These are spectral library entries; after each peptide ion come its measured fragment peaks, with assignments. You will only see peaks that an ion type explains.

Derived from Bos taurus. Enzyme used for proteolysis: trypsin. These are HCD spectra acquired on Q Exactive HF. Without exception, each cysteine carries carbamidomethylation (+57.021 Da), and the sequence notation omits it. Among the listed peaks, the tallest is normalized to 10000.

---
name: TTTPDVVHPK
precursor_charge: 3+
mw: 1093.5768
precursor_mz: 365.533
masses: [147.11, 185.09, 203.10, 226.15, 227.14, 244.17, 336.20, 363.21, 381.22, 396.22, 417.22, 451.23, 480.29, 548.29, 579.36, 694.39, 791.44]
heights: [3546, 4557, 3227, 1947, 867, 9433, 1182, 924, 2270, 10000, 1383, 1865, 1713, 3139, 2417, 4829, 2438]
annotation: ["y1", "b2-H2O", "b2", "y2-H2O", "y2-NH3", "y2", "VVH internal", "y3-H2O", "y3", "y7²⁺", "b8-H2O²⁺", "DVVH internal", "y4", "PDVVH internal", "y5", "y6", "y7"]
Match confidence: high, 99%

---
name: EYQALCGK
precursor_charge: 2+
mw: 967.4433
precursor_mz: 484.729
masses: [147.11, 187.11, 204.13, 265.12, 275.10, 292.13, 364.17, 403.16, 474.20, 477.25, 548.29, 659.32, 676.34]
heights: [3336, 1522, 4093, 6864, 3781, 1754, 10000, 6854, 1479, 5346, 9813, 6110, 2730]
annotation: ["y1", "y2-NH3", "y2", "a2", "b2-H2O", "YQ internal", "y3", "b3-H2O", "b4-H2O", "y4", "y5", "y6-NH3", "y6"]
Match confidence: high, 99%

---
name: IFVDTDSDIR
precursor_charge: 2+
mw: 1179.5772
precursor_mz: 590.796
masses: [175.12, 215.10, 219.15, 233.16, 247.15, 261.16, 288.20, 316.15, 362.17, 451.71, 490.26, 605.29, 706.34, 821.36, 902.42, 920.43, 1067.50]
heights: [1166, 309, 919, 7290, 406, 5156, 3887, 308, 423, 401, 1429, 1078, 3044, 5625, 338, 10000, 1963]
annotation: ["y1", "VD internal", "FV-CO internal", "a2", "FV internal", "b2", "y2", "VDT internal", "FVD internal", "y8-H2O²⁺", "y4", "y5", "y6", "y7", "y8-H2O", "y8", "y9"]
Match confidence: high, 99%